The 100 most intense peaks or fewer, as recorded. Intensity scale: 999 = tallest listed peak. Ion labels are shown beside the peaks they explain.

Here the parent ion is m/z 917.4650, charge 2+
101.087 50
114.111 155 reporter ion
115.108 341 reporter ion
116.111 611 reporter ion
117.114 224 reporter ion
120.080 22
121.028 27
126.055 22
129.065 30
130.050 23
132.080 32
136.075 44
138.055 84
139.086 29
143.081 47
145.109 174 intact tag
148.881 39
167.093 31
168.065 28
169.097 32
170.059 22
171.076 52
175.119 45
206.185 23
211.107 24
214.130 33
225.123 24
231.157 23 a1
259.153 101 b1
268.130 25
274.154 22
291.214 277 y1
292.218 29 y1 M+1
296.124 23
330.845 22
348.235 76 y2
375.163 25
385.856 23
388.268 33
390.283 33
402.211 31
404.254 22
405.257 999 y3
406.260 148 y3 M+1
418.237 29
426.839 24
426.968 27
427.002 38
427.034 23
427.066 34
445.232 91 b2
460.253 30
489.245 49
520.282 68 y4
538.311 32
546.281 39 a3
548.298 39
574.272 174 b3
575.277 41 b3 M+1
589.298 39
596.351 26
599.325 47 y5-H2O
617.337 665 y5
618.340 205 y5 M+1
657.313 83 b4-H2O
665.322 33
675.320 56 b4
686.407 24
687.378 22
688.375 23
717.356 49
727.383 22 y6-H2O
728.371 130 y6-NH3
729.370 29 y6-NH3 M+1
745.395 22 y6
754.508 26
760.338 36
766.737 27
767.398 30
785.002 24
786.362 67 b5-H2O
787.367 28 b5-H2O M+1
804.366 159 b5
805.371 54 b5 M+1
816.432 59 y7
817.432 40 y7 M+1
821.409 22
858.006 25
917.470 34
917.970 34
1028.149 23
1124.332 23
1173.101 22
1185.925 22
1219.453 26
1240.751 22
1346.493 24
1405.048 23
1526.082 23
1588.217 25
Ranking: {"(itraq4)-NWETEITAQPDGGK(itraq4)": "very high, 99%"}
Chemical formula: C74[13C]6H124N20[15N]2O27
Calculated monoisotopic mass: 1832.9148 Da
Precursor error: +0.3 ppm
Bond coverage: 12 of 13
From protein: Tetranectin (CLEC3B, P05452)
Organism: Homo sapiens
Observed mass: 1832.915 Da

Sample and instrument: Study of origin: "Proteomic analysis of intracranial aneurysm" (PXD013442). The sample was sourced from Homo sapiens. Sample details: material: brain vessel tissue; groups in itraq mix: control and three intracranial aneurysm subgroups (pooled). Digestion of the proteins employed trypsin. Spectra were acquired by HCD fragmentation; the instrument was LTQ Orbitrap.